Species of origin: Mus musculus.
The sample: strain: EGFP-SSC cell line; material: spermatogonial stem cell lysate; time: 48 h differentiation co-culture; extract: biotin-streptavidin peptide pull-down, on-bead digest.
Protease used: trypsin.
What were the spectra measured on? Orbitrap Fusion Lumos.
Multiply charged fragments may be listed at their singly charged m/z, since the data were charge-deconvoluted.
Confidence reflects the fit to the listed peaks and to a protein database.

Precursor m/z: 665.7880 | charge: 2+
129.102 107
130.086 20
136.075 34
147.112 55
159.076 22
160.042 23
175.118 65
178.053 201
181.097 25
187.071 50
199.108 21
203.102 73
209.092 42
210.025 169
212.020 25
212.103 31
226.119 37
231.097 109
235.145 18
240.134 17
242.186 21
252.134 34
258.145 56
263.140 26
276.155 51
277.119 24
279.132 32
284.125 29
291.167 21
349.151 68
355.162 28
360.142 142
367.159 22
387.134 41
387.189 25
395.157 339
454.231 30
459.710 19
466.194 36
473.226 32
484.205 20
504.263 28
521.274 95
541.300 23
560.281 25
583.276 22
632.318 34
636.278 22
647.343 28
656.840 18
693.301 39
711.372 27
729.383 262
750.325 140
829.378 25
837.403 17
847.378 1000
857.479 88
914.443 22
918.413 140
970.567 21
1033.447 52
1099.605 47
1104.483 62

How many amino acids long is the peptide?
14 amino acid residues.

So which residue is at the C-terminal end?
Arginine, R.

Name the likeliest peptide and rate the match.
EPADAPGGGTGMDR
P(correct): 99%

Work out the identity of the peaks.
159.076: internal GT, 175.118: y1+, 187.071: internal AD, 199.108: a2+, 209.092: b2-H2O+, 212.103: internal PGG, 226.119: internal APG, 284.125: internal PAD, 355.162: internal PADA, 395.157: b4-H2O+, 459.710: y10++, 466.194: b5-H2O+, 484.205: b5+, 636.278: y6+, 693.301: y7+, 750.325: y8+, 847.378: y9+, 918.413: y10+, 1033.447: y11+, 1104.483: y12+